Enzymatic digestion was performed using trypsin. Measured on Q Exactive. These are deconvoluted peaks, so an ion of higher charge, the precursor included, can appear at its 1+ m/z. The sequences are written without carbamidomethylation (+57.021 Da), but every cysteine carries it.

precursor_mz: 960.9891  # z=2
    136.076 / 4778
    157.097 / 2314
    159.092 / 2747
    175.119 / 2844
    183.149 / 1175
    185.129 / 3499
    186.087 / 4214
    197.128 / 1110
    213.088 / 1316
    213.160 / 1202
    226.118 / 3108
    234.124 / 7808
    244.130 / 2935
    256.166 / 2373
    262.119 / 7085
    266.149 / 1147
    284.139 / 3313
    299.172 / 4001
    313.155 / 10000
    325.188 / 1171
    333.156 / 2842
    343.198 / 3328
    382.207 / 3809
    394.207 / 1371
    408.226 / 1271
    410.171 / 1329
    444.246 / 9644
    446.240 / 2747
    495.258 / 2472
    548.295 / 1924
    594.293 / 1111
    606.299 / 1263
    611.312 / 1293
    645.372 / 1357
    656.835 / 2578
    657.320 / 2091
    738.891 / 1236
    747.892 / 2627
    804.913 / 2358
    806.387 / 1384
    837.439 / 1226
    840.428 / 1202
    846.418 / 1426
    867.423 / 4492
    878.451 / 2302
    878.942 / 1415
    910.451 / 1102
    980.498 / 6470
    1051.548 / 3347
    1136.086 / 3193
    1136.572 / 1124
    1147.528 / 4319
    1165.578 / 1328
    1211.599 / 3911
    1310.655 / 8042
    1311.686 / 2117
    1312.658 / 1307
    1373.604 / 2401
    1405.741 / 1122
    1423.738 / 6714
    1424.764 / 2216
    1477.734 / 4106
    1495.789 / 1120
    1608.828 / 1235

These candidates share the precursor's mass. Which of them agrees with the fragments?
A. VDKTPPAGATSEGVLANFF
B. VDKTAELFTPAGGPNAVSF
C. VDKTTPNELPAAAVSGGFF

Which one? A, VDKTPPAGATSEGVLANFF.

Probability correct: 99%
Annotation:
226.118  internal-PAG
266.149  internal-PPA
299.172  internal-LAN
313.155  y2+
325.188  b3-H2O+
333.156  internal-ANF
343.198  b3+
394.207  internal-PPAGA
410.171  y3-NH3+
444.246  b4+
446.240  internal-LANF
495.258  internal-PPAGAT
594.293  y5-NH3+
606.299  b13++
611.312  y5+
738.891  b16-H2O++
747.892  b16++
804.913  b17++
837.439  b9+
878.451  b18++
1136.572  b12-H2O+
1211.599  b13+
1310.655  b14+
1405.741  b15-H2O+
1423.738  b15+
1477.734  y15+
1608.828  b17+